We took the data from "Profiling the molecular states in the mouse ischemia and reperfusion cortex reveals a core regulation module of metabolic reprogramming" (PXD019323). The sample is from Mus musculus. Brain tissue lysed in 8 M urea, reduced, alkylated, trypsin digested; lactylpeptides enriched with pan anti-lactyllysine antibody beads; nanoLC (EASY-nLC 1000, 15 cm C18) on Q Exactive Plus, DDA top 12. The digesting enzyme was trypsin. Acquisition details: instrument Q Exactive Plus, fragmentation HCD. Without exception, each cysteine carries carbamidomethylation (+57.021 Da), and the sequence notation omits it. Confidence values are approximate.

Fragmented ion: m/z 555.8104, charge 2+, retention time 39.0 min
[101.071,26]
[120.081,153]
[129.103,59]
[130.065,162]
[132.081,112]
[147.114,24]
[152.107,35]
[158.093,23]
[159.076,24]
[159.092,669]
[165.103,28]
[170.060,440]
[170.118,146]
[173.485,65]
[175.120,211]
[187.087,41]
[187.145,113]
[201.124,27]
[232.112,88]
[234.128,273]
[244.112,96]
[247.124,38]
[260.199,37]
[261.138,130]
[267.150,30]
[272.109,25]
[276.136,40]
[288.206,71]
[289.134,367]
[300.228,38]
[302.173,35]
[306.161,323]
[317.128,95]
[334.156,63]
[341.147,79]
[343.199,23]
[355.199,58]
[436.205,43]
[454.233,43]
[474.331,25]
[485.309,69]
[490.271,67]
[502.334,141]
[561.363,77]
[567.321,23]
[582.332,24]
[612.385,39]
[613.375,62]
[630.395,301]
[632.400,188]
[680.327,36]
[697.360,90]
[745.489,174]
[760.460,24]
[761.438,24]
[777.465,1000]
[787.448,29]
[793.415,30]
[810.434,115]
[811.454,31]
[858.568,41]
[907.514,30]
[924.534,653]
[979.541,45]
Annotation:
175.120: y1 +R
288.206: y2 +L
502.334: y3 +K(+86.04)
630.395: y4 +Q
777.465: y5 +F
924.534: y6 +F
334.156: b2 +WF
158.093: y1-NH3
485.309: y3-NH3
612.385: y4-H2O
613.375: y4-NH3
907.514: y6-NH3
306.161: a2
276.136: internal-FQ
343.199: internal-QK(+86.04)
490.271: internal-FQK(+86.04)
101.071: immonium Q
120.081: immonium F
159.092: immonium W
Shortlist:
1. WFFQK(+86.04)LR (90%)
Precursor mass error: +3.6 ppm; Intensity explained: 52%; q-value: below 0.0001; Precursor neutral mass: 1109.606 Da; Residues the ladder does not order: none